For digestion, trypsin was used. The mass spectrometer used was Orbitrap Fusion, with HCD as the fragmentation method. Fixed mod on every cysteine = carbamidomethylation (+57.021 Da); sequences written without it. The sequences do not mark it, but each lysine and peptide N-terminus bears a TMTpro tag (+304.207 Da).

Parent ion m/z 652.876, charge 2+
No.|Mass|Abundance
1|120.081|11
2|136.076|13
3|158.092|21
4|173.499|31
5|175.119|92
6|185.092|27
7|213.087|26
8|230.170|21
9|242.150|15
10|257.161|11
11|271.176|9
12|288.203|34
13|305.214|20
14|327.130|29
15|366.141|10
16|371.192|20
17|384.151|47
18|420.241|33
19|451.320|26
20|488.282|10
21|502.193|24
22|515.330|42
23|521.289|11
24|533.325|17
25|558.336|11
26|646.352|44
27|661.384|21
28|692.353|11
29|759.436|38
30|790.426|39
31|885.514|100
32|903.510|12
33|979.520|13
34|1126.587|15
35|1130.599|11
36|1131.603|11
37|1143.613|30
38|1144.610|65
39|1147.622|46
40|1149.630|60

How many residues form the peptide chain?
The peptide has 8 residues.

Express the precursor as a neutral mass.
It is 1303.737 Da, since (m/z − 1.00728) × 2 gives that value.

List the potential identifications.
DLQELQVR
Reliability: 99%

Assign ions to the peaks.
158.092 → y1-NH3
175.119 → y1
257.161 → y2-NH3
305.214 → whole tag
371.192 → int. LQE
420.241 → b1
515.330 → y4
533.325 → b2
661.384 → b3
790.426 → b4
885.514 → y7
903.510 → b5

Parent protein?
Spectrin repeat containing nuclear envelope protein 1 (Syne1, A0ABK0LEP2), residues 3522 to 3529.

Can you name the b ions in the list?
b1, b2, b3, b4 and b5.

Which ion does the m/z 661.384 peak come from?
m/z 661.384 is labelled b3, which refers to the first 3 residues (DLQ), charge 1+.